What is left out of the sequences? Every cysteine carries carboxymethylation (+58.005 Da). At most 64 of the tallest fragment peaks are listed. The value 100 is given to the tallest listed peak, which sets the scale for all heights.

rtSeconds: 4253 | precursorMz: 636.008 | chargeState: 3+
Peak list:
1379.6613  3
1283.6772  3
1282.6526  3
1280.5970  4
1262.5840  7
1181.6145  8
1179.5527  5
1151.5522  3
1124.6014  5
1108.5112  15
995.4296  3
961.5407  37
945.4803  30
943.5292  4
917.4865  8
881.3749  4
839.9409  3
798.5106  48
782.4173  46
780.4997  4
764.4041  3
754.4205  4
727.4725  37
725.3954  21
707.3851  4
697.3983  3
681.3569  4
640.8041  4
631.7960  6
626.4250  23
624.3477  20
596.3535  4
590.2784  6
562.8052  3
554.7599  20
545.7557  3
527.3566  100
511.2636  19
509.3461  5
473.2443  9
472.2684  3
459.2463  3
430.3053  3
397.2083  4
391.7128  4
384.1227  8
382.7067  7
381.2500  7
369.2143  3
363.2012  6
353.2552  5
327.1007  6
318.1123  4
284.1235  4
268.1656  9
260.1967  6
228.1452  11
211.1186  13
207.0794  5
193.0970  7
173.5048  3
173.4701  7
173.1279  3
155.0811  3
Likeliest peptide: ARPGEITGYM[+31.9898]ATVPGLLK
Assignment confidence: 90%
Modified residues: dioxidation on M10 | Molecular formula: C84H140N22O26S | Explained intensity: 90% | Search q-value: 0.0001 | Protein's organism: Sus scrofa | Precursor neutral mass: 1905.002 Da
Annotation:
ion	m/z
int. PG	155.08
b2-17	211.12
b2	228.15
y2	260.20
int. PGL	268.17
int. PGE	284.12
int. YM[+31.9898]	327.10
b7^2	363.20
int. ATVP	369.21
int. PGLL	381.25
b8-18^2	382.71
int. GYM[+31.9898]	384.12
b8^2	391.71
int. PGEI	397.21
y4	430.31
y9-18^2	472.27
b9^2	473.24
b5	511.26
y5	527.36
b10-18^2	545.76
b10^2	554.76
y10^2	562.81
b11^2	590.28
a6	596.35
b6	624.35
y6	626.43
b12-18^2	631.80
b12^2	640.80
a7	697.40
b7-18	707.39
b7	725.40
y7	727.47
a8	754.42
b8-18	764.40
y8-18	780.50
b8	782.42
y8	798.51
y16^2	839.94
a9	917.49
y9-18	943.53
b9	945.48
y9	961.54
b10	1108.51
y10	1124.60
a11	1151.55
b11	1179.55
b12-18	1262.58
b12	1280.60
b13	1379.66

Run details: The sample was sourced from Sus scrofa. Sample conditions: material: small intestinal submucosa; treatment: decellularized (commercial). Digestion: trypsin. Spectra from Orbitrap Fusion.